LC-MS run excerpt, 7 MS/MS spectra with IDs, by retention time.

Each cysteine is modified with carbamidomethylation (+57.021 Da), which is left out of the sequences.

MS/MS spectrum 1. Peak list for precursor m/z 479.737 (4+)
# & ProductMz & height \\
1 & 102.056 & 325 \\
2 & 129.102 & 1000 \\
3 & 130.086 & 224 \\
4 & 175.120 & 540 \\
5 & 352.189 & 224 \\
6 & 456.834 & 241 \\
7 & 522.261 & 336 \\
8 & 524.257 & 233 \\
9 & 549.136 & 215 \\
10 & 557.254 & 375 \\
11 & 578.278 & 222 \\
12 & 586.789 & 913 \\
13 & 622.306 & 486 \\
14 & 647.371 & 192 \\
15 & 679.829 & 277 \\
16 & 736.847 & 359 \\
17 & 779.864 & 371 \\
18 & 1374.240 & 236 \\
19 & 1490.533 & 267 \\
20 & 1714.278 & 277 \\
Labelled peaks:
175.120  y1+
522.261  y8++
586.789  y9++
622.306  y10++
779.864  y13++
578.278  y9-NH3++
102.056  immonium E
Shortlist:
#1 KTQSNNAENKRPEEDR (prob. 90%)
Chemical formula: C75H126N28O31 | Explained intensity: 44% | Cleavages seen: 5 of 15 | Species: Homo sapiens | Precursor neutral mass: 1914.919 Da | Residues whose order the peaks leave open: K1-Q3, S4-N6, N9-D15

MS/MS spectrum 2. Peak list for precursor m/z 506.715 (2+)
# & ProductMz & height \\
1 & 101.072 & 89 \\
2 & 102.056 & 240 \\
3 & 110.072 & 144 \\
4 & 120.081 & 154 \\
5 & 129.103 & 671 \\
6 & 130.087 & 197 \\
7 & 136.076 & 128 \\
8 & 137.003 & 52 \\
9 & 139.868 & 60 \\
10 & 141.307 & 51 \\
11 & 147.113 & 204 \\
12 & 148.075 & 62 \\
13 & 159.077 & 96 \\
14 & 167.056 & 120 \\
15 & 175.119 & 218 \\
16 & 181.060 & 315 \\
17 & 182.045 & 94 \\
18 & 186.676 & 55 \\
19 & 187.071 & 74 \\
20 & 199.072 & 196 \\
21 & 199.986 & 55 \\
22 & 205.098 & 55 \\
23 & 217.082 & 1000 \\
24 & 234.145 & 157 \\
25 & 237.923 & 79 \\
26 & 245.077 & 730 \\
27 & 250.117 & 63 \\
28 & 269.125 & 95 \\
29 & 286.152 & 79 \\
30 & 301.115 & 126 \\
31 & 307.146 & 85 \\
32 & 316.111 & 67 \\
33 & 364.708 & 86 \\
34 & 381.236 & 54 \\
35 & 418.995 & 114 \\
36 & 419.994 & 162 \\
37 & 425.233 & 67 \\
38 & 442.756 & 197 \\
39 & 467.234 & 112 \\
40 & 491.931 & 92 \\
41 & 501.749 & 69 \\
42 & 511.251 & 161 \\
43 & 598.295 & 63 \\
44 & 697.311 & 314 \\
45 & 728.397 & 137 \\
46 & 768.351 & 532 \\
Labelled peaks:
147.113  y1+
234.145  y2+
511.251  y4+
697.311  y6+
768.351  y7+
245.077  b2+
316.111  b3+
129.103  y1-H2O+
130.087  y1-NH3+
217.082  a2+
159.077  int. GE-CO
187.071  int. GE
301.115  int. GEN
102.056  immonium E
136.076  immonium Y
Shortlist:
#1 DEAGENYSK (prob. 99%)
Chemical formula: C41H61N11O19 | Explained intensity: 59% | Cleavages seen: 5 of 8 | Species: Homo sapiens | Precursor neutral mass: 1011.415 Da | Residues whose order the peaks leave open: D1-E2, G4-E5, N6-Y7

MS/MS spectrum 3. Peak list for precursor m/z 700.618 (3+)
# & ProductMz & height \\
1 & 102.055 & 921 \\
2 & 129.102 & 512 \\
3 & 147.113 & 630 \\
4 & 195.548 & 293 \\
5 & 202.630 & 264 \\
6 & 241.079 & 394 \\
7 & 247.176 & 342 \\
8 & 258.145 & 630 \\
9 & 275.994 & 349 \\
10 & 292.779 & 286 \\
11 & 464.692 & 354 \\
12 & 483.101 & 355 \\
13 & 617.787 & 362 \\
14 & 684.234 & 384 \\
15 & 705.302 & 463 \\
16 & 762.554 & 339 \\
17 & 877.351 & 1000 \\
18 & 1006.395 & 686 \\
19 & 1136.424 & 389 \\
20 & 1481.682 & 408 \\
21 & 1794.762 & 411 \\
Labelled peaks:
147.113  y1+
705.302  y6+
877.351  y8+
1006.395  y9+
258.145  b3+
129.102  y1-H2O+
102.055  immonium E
Shortlist:
#1 TGVTSTSDSEEEGDDQEGEK (prob. 90%)
Chemical formula: C80H126N22O44 | Explained intensity: 50% | Cleavages seen: 5 of 19 | Species: Homo sapiens | Precursor neutral mass: 2098.832 Da | Residues whose order the peaks leave open: T1-V3, T4-E11, G13-D14, D15-E19

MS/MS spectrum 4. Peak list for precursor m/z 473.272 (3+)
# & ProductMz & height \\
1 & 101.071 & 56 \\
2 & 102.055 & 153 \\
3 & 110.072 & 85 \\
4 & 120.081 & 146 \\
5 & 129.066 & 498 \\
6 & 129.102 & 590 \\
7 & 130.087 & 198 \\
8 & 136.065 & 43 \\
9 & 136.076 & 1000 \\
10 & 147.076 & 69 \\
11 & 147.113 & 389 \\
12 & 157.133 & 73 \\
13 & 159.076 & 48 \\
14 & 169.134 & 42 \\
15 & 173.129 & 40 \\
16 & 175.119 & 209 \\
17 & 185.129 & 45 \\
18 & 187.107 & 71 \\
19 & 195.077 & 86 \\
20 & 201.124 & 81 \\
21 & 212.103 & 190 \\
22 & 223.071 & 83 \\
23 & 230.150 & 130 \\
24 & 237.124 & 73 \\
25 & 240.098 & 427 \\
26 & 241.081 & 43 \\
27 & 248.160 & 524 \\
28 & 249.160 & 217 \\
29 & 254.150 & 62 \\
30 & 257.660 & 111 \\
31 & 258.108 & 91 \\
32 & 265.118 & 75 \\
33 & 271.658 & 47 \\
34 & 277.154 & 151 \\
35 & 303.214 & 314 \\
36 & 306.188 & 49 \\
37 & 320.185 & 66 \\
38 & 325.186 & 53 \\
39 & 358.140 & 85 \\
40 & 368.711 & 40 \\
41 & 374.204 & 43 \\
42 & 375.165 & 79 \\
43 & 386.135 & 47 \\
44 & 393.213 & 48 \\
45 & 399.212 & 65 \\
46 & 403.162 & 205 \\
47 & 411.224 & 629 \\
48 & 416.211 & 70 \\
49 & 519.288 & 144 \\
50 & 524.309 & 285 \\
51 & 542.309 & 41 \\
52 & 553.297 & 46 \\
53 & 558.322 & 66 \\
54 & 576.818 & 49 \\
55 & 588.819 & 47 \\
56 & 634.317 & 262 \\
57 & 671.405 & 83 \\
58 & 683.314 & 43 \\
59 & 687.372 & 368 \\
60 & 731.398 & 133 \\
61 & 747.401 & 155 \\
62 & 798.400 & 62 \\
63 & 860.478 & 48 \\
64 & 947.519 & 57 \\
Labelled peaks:
175.119  y1+
303.214  y2+
519.288  y4+
634.317  y5+
747.401  y6+
374.204  y6++
860.478  y7+
947.519  y8+
553.297  y10++
588.819  y11++
558.322  b6+
671.405  b7+
Shortlist:
#1 KLASASLLDTDKR (prob. 99%)
Chemical formula: C60H108N18O21 | Explained intensity: 15% | Cleavages seen: 9 of 12 | Species: Homo sapiens | Precursor neutral mass: 1416.794 Da | Residues whose order the peaks leave open: K1-L2, S4-A5, T10-D11

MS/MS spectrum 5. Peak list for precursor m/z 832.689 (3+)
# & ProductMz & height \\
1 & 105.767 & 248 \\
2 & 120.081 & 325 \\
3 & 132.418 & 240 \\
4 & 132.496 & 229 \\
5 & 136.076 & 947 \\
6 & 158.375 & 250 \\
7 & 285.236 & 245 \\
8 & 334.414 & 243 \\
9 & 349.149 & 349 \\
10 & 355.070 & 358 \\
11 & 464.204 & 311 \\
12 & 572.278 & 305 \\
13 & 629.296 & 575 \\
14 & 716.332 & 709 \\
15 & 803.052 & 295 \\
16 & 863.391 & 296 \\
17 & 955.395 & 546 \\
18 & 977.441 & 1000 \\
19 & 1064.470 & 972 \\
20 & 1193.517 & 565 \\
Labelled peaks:
572.278  y5+
629.296  y6+
716.332  y7+
863.391  y8+
977.441  y10+
1064.470  y11+
1193.517  y12+
955.395  b9+
349.149  int. YGQ
120.081  immonium F
136.076  immonium Y
Shortlist:
#1 QDHPSSM[+15.9949]GVYGQESGGFSGPGENR (prob. 90%)
Chemical formula: C102H150N32O40S | Explained intensity: 73% | Cleavages seen: 8 of 23 | Species: Homo sapiens | Precursor neutral mass: 2495.045 Da | Residues whose order the peaks leave open: Q1-V9, Y10-Q12, P20-R24

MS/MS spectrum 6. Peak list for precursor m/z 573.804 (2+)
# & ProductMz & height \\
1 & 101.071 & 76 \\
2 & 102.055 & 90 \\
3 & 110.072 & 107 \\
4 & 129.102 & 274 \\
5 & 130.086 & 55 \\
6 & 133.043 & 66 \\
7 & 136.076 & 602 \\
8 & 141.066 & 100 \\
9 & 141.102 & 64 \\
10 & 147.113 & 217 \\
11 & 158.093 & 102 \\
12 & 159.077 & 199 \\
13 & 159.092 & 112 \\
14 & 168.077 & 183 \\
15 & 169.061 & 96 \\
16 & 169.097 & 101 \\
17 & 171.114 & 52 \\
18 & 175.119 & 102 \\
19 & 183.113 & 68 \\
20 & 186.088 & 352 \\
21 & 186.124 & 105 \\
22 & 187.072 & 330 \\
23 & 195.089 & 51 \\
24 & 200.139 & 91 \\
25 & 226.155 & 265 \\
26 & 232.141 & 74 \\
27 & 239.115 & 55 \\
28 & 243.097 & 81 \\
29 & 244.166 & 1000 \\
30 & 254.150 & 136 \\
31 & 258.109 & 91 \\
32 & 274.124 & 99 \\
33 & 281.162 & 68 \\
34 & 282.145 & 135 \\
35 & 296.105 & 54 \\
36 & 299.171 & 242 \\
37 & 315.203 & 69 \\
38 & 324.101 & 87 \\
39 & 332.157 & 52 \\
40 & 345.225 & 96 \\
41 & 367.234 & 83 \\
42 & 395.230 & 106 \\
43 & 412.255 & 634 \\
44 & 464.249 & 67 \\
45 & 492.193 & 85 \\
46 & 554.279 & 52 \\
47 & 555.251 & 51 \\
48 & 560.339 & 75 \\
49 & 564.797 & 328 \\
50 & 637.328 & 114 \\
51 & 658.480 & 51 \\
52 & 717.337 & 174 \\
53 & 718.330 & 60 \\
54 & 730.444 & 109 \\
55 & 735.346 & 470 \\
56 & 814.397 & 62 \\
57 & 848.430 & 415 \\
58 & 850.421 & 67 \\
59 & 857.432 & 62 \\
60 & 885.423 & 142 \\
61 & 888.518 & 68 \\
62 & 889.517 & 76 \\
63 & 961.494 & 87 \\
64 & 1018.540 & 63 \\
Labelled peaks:
147.113  y1+
244.166  y2+
315.203  y3+
848.430  y7+
1018.540  y9+
186.088  b2+
299.171  b3+
412.255  b4+
735.346  b6+
129.102  y1-H2O+
130.086  y1-NH3+
226.155  y2-H2O+
168.077  b2-H2O+
169.061  b2-NH3+
281.162  b3-H2O+
282.145  b3-NH3+
395.230  b4-NH3+
554.279  b5-H2O+
717.337  b6-H2O+
718.330  b6-NH3+
814.397  b7-H2O+
885.423  b8-H2O+
101.071  a1+
158.093  a2+
564.797  parent-H2O++
141.102  int. PA-CO
169.097  int. PA
171.114  int. GI
274.124  int. LC
296.105  int. CY-CO
324.101  int. CY
492.193  int. CYPA
133.043  immonium C(cam)
136.076  immonium Y
Shortlist:
#1 QGILCYPAPK (prob. 99%)
Chemical formula: C52H83N13O14S | Explained intensity: 71% | Cleavages seen: 8 of 9 | Species: Homo sapiens | Precursor neutral mass: 1145.593 Da | Residues whose order the peaks leave open: C5-Y6

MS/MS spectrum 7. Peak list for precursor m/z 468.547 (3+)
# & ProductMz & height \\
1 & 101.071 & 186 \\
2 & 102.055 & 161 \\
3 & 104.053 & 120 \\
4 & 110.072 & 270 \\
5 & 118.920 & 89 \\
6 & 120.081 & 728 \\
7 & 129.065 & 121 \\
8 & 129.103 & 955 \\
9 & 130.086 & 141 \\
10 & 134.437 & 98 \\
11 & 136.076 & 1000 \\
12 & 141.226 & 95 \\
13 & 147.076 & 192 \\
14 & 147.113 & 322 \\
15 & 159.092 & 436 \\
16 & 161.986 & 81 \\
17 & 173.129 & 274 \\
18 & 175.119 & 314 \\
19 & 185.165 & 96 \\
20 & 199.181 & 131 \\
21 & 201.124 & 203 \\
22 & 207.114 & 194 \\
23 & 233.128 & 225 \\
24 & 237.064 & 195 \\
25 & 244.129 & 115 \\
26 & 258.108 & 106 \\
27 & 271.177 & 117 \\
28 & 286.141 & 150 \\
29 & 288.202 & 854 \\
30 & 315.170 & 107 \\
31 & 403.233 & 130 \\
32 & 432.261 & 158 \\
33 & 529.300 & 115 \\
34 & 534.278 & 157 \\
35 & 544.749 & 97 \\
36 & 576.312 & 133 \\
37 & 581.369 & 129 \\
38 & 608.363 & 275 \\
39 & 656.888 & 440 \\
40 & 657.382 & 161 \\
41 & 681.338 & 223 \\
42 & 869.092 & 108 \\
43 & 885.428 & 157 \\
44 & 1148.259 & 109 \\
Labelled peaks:
175.119  y1+
288.202  y2+
403.233  y3+
534.278  y4+
681.338  y5+
885.428  y7+
271.177  y2-NH3+
207.114  a2+
104.053  immonium M
110.072  immonium H
120.081  immonium F
136.076  immonium Y
Shortlist:
#1 AYM[+15.9949]HGFFMDIR (prob. 99%)
Chemical formula: C64H90N16O16S2 | Explained intensity: 41% | Cleavages seen: 6 of 10 | Species: Homo sapiens | Precursor neutral mass: 1402.619 Da | Residues whose order the peaks leave open: A1-H4, G5-F6

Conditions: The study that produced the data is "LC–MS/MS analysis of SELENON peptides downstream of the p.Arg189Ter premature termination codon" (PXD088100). The sample analysed here came from Homo sapiens. Experimental condition: strain: HEK293; material: cultured cells; genotype: expressing SELENON R189* nonsense variant (FLAG-tagged); treatment: sodium selenite; dose: 1 µM; extract: whole-cell lysate, gel-separated. Protein digestion was performed with trypsin. The mass spectrometer used was Q Exactive, with HCD as the fragmentation method.